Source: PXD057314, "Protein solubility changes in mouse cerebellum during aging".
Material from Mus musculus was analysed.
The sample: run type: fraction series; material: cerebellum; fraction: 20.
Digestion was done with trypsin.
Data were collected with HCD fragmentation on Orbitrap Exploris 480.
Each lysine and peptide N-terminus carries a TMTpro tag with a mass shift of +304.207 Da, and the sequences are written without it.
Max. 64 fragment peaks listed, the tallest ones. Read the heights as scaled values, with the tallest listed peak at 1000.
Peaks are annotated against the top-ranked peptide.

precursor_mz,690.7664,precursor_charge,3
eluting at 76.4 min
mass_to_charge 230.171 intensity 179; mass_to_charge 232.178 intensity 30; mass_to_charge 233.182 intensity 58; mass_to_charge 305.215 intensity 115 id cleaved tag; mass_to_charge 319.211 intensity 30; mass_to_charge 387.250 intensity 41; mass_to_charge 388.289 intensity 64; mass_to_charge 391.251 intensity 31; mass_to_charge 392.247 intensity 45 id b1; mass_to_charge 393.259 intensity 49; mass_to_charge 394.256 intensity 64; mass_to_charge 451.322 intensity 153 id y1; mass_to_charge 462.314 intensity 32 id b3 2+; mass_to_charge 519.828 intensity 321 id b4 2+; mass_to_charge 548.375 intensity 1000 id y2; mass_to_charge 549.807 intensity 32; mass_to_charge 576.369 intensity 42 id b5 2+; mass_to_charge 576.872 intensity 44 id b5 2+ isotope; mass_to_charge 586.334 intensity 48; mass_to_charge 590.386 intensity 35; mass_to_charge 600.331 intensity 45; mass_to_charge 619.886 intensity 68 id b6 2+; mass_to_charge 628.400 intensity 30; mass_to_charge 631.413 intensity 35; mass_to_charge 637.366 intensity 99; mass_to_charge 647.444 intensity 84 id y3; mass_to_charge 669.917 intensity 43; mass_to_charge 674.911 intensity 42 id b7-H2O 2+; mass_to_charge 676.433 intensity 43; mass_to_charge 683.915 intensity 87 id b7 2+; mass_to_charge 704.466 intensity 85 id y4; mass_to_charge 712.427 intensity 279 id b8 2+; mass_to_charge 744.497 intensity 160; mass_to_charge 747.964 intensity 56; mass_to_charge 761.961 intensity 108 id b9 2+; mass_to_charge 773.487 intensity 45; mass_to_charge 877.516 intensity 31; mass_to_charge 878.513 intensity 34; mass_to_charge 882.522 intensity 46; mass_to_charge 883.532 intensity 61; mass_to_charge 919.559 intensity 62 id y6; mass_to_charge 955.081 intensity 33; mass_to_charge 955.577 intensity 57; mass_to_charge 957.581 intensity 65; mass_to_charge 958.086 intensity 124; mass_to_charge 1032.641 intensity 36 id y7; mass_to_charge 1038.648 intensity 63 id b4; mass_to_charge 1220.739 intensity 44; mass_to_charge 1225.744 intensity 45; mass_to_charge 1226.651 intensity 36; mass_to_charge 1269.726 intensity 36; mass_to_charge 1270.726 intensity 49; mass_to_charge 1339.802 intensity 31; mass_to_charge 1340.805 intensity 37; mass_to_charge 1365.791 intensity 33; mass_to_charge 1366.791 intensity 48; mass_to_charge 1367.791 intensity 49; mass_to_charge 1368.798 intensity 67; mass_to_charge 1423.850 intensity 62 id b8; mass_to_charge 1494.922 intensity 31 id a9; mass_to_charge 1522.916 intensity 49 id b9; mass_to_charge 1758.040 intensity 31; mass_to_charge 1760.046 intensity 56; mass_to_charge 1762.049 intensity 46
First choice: SKVDISQGVPK 0.99
Error: +5.2 ppm
Intensity explained: 55%
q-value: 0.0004
Protein: 60S ribosomal export protein NMD3 (Nmd3, Q99L48)